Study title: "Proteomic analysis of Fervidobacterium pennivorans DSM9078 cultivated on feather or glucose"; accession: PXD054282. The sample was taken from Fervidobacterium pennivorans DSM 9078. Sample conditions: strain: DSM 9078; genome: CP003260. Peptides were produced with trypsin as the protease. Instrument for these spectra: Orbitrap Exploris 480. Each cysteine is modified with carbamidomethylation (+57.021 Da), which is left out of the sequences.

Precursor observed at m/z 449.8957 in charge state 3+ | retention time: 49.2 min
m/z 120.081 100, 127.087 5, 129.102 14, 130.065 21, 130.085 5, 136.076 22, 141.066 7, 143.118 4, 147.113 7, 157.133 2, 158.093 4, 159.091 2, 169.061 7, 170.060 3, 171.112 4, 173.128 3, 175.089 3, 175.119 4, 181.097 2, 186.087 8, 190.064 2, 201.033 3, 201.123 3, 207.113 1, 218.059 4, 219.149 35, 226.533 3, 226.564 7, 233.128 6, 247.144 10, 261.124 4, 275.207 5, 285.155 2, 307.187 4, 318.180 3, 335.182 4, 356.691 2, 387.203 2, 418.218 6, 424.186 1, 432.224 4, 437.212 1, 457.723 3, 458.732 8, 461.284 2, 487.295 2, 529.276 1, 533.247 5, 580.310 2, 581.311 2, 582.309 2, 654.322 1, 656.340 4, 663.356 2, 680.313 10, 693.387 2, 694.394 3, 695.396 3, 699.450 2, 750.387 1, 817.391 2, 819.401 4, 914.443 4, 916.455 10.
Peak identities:
y1: 147.113
y2: 275.207
y4: 656.340
y5: 819.401
y6: 916.455
y6 2+: 458.732
b2: 247.144
b3: 318.180
b4: 432.224
b5: 529.276
y1-H2O: 129.102
y1-NH3: 130.085
a2: 219.149
internal VA-CO: 143.118
internal AN-CO: 158.093
internal VA: 171.112
internal AN: 186.087
internal PY-CO: 233.128
internal PY: 261.124
internal VAN: 285.155
internal PYY: 424.186
imm. F: 120.081
imm. Y: 136.076
imm. W: 159.091
Leading candidate: FVANPYYW[Dioxidation]KK (prob. 70%); anything else (prob. 30%)